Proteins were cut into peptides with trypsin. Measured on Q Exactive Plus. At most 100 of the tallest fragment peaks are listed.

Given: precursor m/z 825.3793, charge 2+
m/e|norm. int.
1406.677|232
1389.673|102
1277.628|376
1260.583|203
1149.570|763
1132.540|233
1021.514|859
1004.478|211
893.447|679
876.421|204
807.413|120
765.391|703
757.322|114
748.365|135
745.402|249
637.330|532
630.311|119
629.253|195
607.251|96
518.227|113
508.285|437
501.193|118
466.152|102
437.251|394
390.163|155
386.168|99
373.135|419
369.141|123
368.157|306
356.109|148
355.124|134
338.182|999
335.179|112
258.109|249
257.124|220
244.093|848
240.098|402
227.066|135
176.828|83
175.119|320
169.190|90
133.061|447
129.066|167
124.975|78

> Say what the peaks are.
175.119,y1
338.182,y2
437.251,y3
508.285,y4
637.330,y5
765.391,y6
893.447,y7
1021.514,y8
1149.570,y9
1277.628,y10
1406.677,y11
244.093,b2
373.135,b3
501.193,b4
629.253,b5
748.365,y6-NH3
876.421,y7-NH3
1004.478,y8-NH3
1132.540,y9-NH3
1260.583,y10-NH3
630.311,y10-H2O++
227.066,b2-NH3
355.124,b3-H2O
356.109,b3-NH3
240.098,QE-H2O internal
257.124,QQ internal
258.109,QE internal
368.157,QEQ-H2O internal
386.168,QEQ internal

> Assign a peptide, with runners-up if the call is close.
#1 DQEQQQQQEAVYR, probability 99%

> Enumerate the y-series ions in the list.
y1, y2, y3, y4, y5, y6, y7, y8, y9, y10 and y11.

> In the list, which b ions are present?
b2, b3, b4 and b5.

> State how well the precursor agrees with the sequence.
A theoretical m/z of 825.3793 puts the error at 0.0 ppm.